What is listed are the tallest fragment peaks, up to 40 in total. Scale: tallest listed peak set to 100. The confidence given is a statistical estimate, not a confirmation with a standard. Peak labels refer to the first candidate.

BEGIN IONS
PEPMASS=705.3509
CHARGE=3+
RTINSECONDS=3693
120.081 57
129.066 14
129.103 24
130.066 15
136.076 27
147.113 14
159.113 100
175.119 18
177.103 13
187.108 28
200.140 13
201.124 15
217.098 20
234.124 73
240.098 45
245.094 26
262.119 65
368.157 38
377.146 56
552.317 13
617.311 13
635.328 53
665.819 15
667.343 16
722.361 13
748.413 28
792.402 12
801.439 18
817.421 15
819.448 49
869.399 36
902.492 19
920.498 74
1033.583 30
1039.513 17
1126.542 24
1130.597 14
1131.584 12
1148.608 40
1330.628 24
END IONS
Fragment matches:
* 147.113 = y1
* 552.317 = y4
* 667.343 = y5
* 869.399 = y7
* 1039.513 = y9
* 1126.542 = y10
* 1330.628 = y12
* 665.819 = y12^2+
* 722.361 = y13^2+
* 187.108 = b2
* 129.103 = y1-H2O
* 159.113 = a2
* 120.081 = imm F
* 136.076 = imm Y
Proposed peptide: SVEQQVIGFSGLSDDKNYK
How sure: almost certain
Modifications: none | Monoisotopic mass: 2113.0328 Da | Precursor mass error: -0.9 ppm | Share of listed intensity explained: 34% | Backbone bonds with an ion: 9 of 18 | Taxon: Homo sapiens | Precursor neutral mass: 2113.031 Da

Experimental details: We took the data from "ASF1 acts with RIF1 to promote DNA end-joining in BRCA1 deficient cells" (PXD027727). organism=Homo sapiens. Streptavidin then S-protein tandem affinity purification from NETN lysates; SDS-PAGE, Coomassie bands excised, in-gel trypsin digestion; nano RP-HPLC 5-35% acetonitrile gradient; Q Exactive HF positive mode DDA; Mascot search. The sample: strain: HEK293T; material: cells; genotype: SFB tag knock-in at endogenous RIF1 N-terminus; treatment: bait: SFB-RIF1; extract: soluble fraction, tandem affinity purification. The protease here was trypsin. Data were collected with HCD fragmentation on Q Exactive HF.